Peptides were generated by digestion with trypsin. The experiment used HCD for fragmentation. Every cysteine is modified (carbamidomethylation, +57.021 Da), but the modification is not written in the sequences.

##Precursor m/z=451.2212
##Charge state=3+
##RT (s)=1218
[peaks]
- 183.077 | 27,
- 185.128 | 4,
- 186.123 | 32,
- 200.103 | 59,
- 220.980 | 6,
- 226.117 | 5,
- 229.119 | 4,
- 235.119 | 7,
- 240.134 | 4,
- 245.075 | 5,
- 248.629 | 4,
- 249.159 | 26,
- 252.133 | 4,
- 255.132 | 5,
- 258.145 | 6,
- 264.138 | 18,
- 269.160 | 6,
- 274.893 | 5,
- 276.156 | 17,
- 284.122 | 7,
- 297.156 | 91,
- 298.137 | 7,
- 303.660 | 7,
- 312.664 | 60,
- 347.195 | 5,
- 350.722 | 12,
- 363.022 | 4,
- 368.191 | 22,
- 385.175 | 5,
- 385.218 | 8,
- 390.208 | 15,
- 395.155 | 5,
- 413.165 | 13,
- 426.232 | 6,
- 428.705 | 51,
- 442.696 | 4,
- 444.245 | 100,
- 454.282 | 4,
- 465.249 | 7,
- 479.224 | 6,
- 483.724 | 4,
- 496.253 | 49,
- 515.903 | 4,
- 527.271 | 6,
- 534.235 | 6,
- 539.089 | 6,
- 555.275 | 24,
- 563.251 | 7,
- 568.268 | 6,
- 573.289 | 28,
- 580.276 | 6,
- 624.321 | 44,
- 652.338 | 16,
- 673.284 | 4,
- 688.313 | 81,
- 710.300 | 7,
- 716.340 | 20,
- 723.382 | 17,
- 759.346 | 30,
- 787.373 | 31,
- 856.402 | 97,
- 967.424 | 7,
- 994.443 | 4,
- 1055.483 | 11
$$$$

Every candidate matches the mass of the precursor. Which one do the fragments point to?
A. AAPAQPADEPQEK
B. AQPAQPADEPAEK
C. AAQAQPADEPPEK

It is B, AQPAQPADEPAEK. Tally of matched b and y ions: 2 for A, 13 for B and 1 for C.

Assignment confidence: 0.99
Fragment matches:
| m/z | ion |
|---|---|
| 444.245 | y4+ |
| 856.402 | y8+ |
| 297.156 | b3+ |
| 688.313 | y6+ |
| 200.103 | b2+ |
| 428.705 | y8++ |
| 496.253 | b5+ |
| 759.346 | y7+ |
| 573.289 | y5+ |
| 183.077 | b2-NH3+ |
| 555.275 | y5-H2O+ |
| 368.191 | b4+ |
| 276.156 | y2+ |
| 413.165 | internal-PADE |
| 1055.483 | y10+ |
| 465.249 | internal-PAQPA |
| 967.424 | y9-NH3+ |
| 298.137 | internal-EPA |
| 284.122 | internal-PAD |
| 269.160 | a3+ |
| 426.232 | y4-H2O+ |
| 258.145 | y2-H2O+ |
| 479.224 | b5-NH3+ |
| 568.268 | y11-NH3++ |
| 580.276 | internal-PAQPAD |
| 347.195 | y3+ |
| 245.075 | internal-DE |
| 226.117 | internal-QP |
| 483.724 | y9-H2O++ |